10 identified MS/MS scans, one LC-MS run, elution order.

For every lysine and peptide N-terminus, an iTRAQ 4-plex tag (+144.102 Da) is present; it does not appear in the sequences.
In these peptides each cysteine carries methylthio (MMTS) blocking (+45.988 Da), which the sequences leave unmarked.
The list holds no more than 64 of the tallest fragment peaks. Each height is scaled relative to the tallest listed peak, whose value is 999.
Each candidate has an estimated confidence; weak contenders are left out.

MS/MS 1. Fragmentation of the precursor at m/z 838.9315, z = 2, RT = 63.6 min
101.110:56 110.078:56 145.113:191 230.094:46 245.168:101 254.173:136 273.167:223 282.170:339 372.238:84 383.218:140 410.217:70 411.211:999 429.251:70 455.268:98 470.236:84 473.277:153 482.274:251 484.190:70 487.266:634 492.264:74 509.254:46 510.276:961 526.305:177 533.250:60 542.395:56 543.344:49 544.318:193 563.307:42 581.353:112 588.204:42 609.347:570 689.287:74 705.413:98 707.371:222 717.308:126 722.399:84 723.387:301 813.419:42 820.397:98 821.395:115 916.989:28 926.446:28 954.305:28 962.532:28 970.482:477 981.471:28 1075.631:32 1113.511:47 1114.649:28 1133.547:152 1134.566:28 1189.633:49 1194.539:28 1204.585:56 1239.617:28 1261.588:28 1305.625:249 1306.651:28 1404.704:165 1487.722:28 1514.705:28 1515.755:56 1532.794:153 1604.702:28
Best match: QVTAYPGTLDPQSR - fairly high, 90%
From protein: DJ-1 family protein (DN052_05655, A0A2W1KKR2) | Neutral mass: 1675.848 Da
Fragment annotation: 487.27 y4, 970.48 y9, 1133.55 y10, 1204.59 y11, 1305.63 y12, 1404.70 y13, 273.17 b1, 372.24 b2, 473.28 b3, 544.32 b4, 707.37 b5, 470.24 y4-NH3, 455.27 b3-H2O, 526.31 b4-H2O, 245.17 a1

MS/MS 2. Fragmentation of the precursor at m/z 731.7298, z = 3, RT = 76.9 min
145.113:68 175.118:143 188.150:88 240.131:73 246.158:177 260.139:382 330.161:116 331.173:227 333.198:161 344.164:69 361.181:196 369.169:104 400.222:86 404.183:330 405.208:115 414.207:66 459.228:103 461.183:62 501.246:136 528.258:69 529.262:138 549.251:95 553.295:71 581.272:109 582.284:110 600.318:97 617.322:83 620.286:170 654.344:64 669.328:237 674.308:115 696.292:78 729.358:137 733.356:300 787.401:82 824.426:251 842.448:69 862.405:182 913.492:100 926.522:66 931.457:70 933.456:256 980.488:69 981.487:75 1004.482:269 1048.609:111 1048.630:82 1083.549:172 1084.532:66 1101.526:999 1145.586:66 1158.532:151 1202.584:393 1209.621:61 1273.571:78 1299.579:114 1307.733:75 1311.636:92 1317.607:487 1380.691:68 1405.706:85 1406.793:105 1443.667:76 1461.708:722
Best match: GQESAGIVSGDGGKLFVQR - fairly high, 90%
From protein: Amidophosphoribosyltransferase (purF, A0A2W1KBK3) | Neutral mass: 2192.168 Da
Fragment annotation: 175.12 y1, 1048.63 y8, 1307.73 y11, 1406.79 y12, 459.23 b3, 674.31 b6, 787.40 b7, 1202.58 b12, 528.26 b4-H2O

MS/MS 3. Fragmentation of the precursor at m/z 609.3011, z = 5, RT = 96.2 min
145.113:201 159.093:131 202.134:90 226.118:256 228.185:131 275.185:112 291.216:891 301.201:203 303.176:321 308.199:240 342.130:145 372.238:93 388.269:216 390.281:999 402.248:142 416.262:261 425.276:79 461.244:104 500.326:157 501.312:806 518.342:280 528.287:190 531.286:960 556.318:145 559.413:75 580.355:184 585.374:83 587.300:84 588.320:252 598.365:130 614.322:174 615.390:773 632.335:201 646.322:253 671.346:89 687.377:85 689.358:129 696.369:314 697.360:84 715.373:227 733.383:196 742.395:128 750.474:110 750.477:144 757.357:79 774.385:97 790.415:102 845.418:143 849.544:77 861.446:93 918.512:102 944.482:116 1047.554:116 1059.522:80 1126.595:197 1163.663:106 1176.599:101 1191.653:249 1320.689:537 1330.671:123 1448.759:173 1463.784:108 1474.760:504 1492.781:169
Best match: KGIYVCGAATGPEDIDSSVAQGQSAGAR - fairly high, 90%
From protein: CoB--CoM heterodisulfide reductase iron-sulfur subunit A family protein (DN052_09120, A0A2W1KMS7) | Neutral mass: 3041.469 Da
Fragment annotation: 303.18 y3, 461.24 y5, 646.32 y7, 774.39 y8, 845.42 y9, 944.48 y10, 750.47 b4, 849.54 b5, 425.28 b5++, 528.29 b7++, 1126.60 b8, 757.36 y8-NH3, 559.41 a3

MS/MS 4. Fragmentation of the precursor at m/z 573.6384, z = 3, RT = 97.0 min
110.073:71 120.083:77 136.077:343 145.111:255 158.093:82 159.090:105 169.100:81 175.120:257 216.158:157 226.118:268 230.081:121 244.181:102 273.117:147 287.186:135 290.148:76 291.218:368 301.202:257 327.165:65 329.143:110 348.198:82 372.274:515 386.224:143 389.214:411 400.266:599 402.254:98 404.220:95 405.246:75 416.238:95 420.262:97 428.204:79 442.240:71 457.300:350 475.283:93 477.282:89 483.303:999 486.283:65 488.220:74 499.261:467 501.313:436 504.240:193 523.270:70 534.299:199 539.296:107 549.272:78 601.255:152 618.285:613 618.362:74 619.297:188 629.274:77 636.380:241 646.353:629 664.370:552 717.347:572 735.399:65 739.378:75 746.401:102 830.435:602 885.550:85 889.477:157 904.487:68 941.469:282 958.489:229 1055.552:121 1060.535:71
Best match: VGVTYPQLVNDVDR - high, 99%
From protein: Pyruvate kinase (pykA, B7JBC7) | Neutral mass: 1717.893 Da
Fragment annotation: 175.12 y1, 290.15 y2, 389.21 y3, 504.24 y4, 618.29 y5, 717.35 y6, 830.44 y7, 958.49 y8, 1055.55 y9, 244.18 b1, 301.20 b2, 400.27 b3, 501.31 b4, 664.37 b5, 889.48 b7, 158.09 y1-NH3, 273.12 y2-NH3, 601.26 y5-NH3, 941.47 y8-NH3, 483.30 b4-H2O, 372.27 a3, 636.38 a5, 226.12 int(PQ), 329.14 int(VND), 136.08 Imm-Y, 145.11 intact tag

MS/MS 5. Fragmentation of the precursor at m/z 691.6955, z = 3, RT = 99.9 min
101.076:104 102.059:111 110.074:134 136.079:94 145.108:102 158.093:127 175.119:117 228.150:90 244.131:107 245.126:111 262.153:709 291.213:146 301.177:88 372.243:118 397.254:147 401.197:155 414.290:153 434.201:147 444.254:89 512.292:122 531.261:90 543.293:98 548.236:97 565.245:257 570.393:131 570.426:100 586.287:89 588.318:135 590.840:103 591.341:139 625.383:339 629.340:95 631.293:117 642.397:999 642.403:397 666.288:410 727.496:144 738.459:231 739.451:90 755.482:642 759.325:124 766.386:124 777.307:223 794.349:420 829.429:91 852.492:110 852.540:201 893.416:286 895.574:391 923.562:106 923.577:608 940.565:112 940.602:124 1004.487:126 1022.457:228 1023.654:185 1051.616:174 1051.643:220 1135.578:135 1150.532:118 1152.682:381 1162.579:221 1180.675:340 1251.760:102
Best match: LRIDLPAQEVQTMGDSR - high, 99%
From protein: 3-isopropylmalate dehydratase small subunit (leuD, B5ENJ2) | Neutral mass: 2072.065 Da
Fragment annotation: 175.12 y1, 262.15 y2, 434.20 y4, 565.25 y5, 666.29 y6, 794.35 y7, 893.42 y8, 1022.46 y9, 1150.53 y10, 414.29 b2, 642.40 b4, 755.48 b5, 852.54 b6, 923.58 b7, 1051.64 b8, 1180.68 b9, 590.84 b9++, 158.09 y1-NH3, 245.13 y2-NH3, 777.31 y7-NH3, 625.38 b4-NH3, 738.46 b5-NH3, 727.50 a5, 1152.68 a9, 145.11 intact tag, 591.34 b9++ isotope

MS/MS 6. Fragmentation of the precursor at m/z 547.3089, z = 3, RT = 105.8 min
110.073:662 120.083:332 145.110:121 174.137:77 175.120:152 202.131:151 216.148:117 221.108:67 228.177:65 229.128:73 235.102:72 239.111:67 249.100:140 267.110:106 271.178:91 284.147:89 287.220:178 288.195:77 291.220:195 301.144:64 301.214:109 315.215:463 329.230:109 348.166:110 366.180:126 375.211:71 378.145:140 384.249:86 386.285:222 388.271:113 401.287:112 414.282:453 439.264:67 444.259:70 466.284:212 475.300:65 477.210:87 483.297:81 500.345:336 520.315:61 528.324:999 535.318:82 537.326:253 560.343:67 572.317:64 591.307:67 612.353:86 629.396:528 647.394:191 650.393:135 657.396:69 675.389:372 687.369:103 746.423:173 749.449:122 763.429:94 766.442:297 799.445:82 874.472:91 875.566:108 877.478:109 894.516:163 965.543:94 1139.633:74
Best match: GLVNFAQHEVLLR - high, 99%
From protein: Glutamate 5-kinase (proB-3, B7J426) | Neutral mass: 1638.905 Da
Fragment annotation: 175.12 y1, 401.29 y3, 629.40 y5, 766.44 y6, 894.52 y7, 965.54 y8, 202.13 b1, 315.22 b2, 414.28 b3, 528.32 b4, 675.39 b5, 746.42 b6, 271.18 y2-NH3, 375.21 y6-NH3++, 877.48 y7-NH3, 657.40 b5-H2O, 174.14 a1, 287.22 a2, 386.29 a3, 647.39 a5, 239.11 int(HE-CO), 267.11 int(HE), 110.07 Imm-H, 120.08 Imm-F, 145.11 intact tag

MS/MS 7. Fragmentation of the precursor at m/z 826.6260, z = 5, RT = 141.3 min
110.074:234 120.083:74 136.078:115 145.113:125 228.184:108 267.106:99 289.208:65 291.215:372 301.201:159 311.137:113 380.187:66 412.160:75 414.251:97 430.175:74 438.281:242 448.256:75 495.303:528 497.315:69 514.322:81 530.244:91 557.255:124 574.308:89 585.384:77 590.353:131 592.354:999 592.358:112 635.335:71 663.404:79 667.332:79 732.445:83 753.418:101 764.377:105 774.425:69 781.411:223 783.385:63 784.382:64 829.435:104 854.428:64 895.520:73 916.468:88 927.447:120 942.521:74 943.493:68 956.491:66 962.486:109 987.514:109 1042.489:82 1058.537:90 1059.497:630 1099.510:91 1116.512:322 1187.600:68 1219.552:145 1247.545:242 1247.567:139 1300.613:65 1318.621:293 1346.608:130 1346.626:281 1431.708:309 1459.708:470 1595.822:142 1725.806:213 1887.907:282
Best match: RFGFEYNGMVLHEYYFAQLKPGSSIDQAPGFK - fairly high, 90%
Neutral mass: 4128.094 Da
Fragment annotation: 291.22 y1, 438.28 y2, 495.30 y3, 592.36 y4, 663.40 y5, 781.41 b5, 1058.54 b7, 1595.82 b12, 1887.91 b14, 1099.51 b16++, 774.43 y6-NH3, 635.34 b4-NH3, 764.38 b5-NH3, 927.45 b6-NH3, 1431.71 b21-NH3++, 753.42 a5, 412.16 int(HEY-H2O), 430.18 int(HEY), 557.26 int(PGSSID), 585.38 int(AQLK), 110.07 Imm-H, 120.08 Imm-F, 136.08 Imm-Y

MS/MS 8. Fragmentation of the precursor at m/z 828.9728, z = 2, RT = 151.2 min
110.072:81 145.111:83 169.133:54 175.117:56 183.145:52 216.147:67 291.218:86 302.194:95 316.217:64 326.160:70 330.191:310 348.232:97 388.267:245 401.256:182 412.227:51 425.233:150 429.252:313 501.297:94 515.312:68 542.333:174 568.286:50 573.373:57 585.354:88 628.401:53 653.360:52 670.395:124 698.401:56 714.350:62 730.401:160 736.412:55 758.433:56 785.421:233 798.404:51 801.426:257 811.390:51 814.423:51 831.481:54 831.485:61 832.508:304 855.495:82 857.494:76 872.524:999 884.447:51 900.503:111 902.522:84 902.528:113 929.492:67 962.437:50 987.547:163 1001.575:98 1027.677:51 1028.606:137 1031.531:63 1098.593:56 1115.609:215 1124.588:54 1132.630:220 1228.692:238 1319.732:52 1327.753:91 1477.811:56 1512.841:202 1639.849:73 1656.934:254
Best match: GQVLQDPFLNLLR - high, 99%
From protein: RNA-binding protein Hfq (hfq, A0A2W1KGE5) | Neutral mass: 1655.931 Da
Fragment annotation: 175.12 y1, 628.40 y5, 872.52 y7, 987.55 y8, 1115.61 y9, 1228.69 y10, 1327.75 y11, 330.19 b2, 429.25 b3, 542.33 b4, 670.40 b5, 785.42 b6, 855.50 y7-NH3, 1098.59 y9-NH3, 412.23 b3-NH3, 653.36 b5-NH3, 302.19 a2, 401.26 a3, 1656.93 parent

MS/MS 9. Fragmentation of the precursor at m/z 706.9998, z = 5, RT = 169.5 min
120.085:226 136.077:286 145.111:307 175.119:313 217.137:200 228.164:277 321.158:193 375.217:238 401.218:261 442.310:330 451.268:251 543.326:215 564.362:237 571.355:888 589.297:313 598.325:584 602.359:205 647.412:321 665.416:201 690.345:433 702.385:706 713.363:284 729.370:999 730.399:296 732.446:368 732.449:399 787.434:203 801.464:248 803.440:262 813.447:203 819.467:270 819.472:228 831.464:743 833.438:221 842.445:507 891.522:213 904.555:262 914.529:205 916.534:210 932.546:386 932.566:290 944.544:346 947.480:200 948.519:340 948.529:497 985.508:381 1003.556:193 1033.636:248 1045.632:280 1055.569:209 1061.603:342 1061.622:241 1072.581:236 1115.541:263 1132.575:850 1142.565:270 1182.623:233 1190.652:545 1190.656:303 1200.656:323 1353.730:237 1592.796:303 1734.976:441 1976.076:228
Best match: SKIDSLLTSGKGDIQQQVQQITQNLLSR - fairly high, 90%
From protein: Protein HflK (hflK, A0A2W1K4D7) | Neutral mass: 3529.963 Da
Fragment annotation: 175.12 y1, 602.36 y5, 831.46 y7, 944.54 y8, 1072.58 y9, 1200.66 y10, 842.45 y14++, 732.45 b4, 819.47 b5, 932.57 b6, 1045.63 b7, 1734.98 b13, 813.45 y7-H2O, 1055.57 y9-NH3, 833.44 y14-H2O++, 801.46 b5-H2O, 914.53 b6-H2O

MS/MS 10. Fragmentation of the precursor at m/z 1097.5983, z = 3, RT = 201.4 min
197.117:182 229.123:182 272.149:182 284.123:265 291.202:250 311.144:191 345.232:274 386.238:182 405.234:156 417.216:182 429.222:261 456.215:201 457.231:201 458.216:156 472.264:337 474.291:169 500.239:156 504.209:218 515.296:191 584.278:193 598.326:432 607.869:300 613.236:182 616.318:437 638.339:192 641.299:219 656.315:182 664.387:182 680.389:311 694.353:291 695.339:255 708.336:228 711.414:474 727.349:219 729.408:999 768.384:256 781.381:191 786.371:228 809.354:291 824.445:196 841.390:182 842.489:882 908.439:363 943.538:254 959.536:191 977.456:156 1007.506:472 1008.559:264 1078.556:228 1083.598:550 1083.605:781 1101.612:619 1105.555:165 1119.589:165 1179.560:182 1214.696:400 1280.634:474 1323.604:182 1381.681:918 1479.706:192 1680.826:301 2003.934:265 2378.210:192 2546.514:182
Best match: VAAETLITTGLIVLAGEITTTAVVDYADVAR - fairly high, 90%
From protein: S-adenosylmethionine synthase (metK, B5EN11) | Neutral mass: 3289.773 Da
Fragment annotation: 694.35 y6, 908.44 y8, 1007.51 y9, 1280.63 y12, 1381.68 y13, 1680.83 y16, 515.30 b4, 943.54 b8, 1101.61 b10, 1214.70 b11, 229.12 y2-NH3, 598.33 b5-H2O, 711.41 b6-H2O, 1083.61 b10-H2O

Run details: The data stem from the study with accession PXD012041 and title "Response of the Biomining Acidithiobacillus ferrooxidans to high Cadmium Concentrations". The origin of the sample is Acidithiobacillus ferrooxidans ATCC 53993. Recorded for this sample: strain: ATCC 53993; material: cells; itraq mix: control (114), adapted to 100 mM CdSO4 (115), 60 min shock in 75 mM CdSO4 (116). Digestion of the proteins employed trypsin. The instrument in this experiment was TripleTOF 5600.